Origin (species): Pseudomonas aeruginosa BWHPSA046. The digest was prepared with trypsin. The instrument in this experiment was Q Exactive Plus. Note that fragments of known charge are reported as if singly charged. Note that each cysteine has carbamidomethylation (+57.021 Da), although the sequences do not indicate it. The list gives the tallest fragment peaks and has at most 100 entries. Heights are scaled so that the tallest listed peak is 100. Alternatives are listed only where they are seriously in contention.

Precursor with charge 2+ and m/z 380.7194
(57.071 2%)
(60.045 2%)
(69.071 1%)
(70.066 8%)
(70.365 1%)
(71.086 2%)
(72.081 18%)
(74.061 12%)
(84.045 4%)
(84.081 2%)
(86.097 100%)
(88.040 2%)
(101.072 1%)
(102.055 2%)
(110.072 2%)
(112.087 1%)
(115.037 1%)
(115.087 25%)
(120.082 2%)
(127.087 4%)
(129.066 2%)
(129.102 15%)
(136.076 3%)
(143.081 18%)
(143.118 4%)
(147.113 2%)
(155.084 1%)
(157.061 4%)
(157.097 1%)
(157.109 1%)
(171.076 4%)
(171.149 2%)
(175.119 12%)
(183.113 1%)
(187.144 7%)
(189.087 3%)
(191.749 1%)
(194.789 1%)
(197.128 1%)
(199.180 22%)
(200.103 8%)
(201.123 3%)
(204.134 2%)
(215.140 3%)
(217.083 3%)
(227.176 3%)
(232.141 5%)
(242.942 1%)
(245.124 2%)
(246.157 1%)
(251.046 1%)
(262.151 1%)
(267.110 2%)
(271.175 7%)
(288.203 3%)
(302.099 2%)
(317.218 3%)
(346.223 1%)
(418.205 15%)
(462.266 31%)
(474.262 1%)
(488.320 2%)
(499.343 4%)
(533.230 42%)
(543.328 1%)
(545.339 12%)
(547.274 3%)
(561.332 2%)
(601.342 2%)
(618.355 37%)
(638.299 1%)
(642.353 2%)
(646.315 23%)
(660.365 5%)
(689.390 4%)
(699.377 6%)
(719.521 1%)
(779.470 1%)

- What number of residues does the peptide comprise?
  A total of 8 residues.

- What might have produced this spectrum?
  AAGVSLSR
Posterior probability: 98%

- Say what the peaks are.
  60.045 imm(S); 72.081 imm(V); 86.097 imm(L/I); 101.072 int(AG-28); 112.087 imm(R-17); 115.087 a2; 129.066 int(AG); 129.102 int(GV-28); 143.081 b2; 157.097 int(GV); 157.109 y1-18; 175.119 y1; 183.113 int(SL-18); 200.103 b3; 201.123 int(SL); 245.124 y2-17; 262.151 y2; 462.266 y4; 543.328 y5-18; 561.332 y5; 618.355 y6; 689.390 y7

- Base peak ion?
  The peak at m/z 86.097 is imm(L/I): the immonium ion of leucine or isoleucine.

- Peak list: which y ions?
  y1, y2, y4, y5, y6 and y7.

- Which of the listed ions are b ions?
  b2 and b3.

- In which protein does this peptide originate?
  LPS export ABC transporter permease LptG (lptG, A0A367MFY1), residues 90 to 97.